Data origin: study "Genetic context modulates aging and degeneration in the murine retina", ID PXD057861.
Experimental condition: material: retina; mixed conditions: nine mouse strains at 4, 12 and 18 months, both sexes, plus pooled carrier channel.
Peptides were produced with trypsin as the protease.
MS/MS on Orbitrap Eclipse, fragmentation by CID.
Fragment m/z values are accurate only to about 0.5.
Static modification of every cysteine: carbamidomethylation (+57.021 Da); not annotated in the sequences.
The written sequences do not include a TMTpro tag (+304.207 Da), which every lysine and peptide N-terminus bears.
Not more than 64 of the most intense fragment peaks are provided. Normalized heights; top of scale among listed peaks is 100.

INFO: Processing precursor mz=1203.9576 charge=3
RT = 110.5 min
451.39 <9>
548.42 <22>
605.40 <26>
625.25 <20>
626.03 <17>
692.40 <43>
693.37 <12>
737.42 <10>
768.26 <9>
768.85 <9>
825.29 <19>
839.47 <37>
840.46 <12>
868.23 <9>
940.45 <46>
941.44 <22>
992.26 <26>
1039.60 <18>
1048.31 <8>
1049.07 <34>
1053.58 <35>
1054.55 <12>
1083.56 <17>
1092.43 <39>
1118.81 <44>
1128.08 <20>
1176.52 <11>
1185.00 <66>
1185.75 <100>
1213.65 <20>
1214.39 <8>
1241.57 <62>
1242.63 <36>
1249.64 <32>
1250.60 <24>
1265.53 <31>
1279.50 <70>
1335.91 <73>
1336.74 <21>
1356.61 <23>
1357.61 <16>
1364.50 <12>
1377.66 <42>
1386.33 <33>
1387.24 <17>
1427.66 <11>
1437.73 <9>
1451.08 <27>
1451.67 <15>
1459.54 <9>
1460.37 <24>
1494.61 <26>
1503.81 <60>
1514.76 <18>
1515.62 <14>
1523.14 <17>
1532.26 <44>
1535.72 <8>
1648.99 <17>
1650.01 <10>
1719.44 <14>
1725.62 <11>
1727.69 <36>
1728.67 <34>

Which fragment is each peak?
451.39 y1, 548.42 y2, 605.40 y3, 625.25 b8^2, 692.40 y4, 693.37 y4 isotope, 737.42 b3, 768.85 b11^2, 839.47 y5, 840.46 y5 isotope, 940.45 y6, 941.44 y6 isotope, 992.26 b15^2, 1039.60 b16-H2O^2, 1048.31 y27^3 or b16^2, 1053.58 y7, 1054.55 y7 isotope, 1092.43 b17^2, 1128.08 b18^2, 1176.52 b19-NH3^2 or b19-H2O^2, 1185.00 b19^2, 1213.65 b20^2, 1241.57 y9, 1242.63 y9 isotope, 1249.64 b8, 1250.60 b8 isotope, 1279.50 b21^2, 1335.91 b22^2, 1356.61 y10, 1357.61 y10 isotope, 1377.66 b9, 1386.33 b23^2, 1427.66 y11, 1459.54 b24^2, 1514.76 y12, 1515.62 y12 isotope, 1535.72 b11, 1648.99 b12, 1650.01 b12 isotope

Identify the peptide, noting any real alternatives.
YRLPSNVDQSALSCSLSADGMLTFSGPK
Certainty: very high, 99%

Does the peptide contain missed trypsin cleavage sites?
1; cleavage was missed after R2.

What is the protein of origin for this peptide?
Alpha-crystallin A chain (Cryaa, P24622), residues 141 to 168.

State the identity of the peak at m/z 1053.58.
The peak at m/z 1053.58 belongs to y7, i.e. the last 7 residues (LTFSGPK), charge 1+.